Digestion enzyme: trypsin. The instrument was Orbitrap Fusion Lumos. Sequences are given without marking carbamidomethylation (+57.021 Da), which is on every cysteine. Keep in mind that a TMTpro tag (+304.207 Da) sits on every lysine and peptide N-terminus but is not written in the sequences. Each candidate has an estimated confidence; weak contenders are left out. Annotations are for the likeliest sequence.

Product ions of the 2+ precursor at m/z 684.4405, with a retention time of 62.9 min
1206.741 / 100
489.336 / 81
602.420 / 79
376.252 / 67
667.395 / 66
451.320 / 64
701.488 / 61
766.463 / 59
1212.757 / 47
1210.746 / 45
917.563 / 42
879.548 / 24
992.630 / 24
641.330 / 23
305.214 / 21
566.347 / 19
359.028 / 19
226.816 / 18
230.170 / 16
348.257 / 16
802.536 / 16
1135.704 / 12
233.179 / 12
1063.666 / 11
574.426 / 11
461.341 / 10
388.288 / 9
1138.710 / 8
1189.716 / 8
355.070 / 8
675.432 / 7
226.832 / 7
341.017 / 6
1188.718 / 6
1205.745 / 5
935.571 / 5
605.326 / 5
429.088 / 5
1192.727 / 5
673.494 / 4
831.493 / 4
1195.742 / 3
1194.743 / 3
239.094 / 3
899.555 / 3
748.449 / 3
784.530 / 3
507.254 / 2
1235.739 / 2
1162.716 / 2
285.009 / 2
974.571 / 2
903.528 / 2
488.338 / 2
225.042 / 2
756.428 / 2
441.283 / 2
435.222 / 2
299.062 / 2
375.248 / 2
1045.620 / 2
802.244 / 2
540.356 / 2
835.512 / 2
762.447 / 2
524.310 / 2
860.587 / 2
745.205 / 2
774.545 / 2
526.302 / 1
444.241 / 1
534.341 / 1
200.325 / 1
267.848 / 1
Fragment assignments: [(451.32, "y1"), (566.35, "y2"), (667.40, "y3"), (766.46, "y4"), (879.55, "y5"), (992.63, "y6"), (376.25, "b1"), (489.34, "b2"), (602.42, "b3"), (701.49, "b4"), (802.54, "b5"), (917.56, "b6"), (748.45, "y4-H2O"), (784.53, "b5-H2O"), (899.56, "b6-H2O"), (348.26, "a1"), (461.34, "a2"), (574.43, "a3"), (673.49, "a4"), (774.55, "a5"), (675.43, "prec-H2O++"), (305.21, "whole tag")]
Possible identities:
- ALIVTDK 0.99
Chemical formula: C50[13C]14H112N10[15N]4O17; Calculated mass: 1366.8681 Da; Precursor error: -1.2 ppm; Share of listed intensity explained: 61%; Backbone bonds with an ion: 6 of 6; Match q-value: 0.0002; Measured neutral mass: 1366.866 Da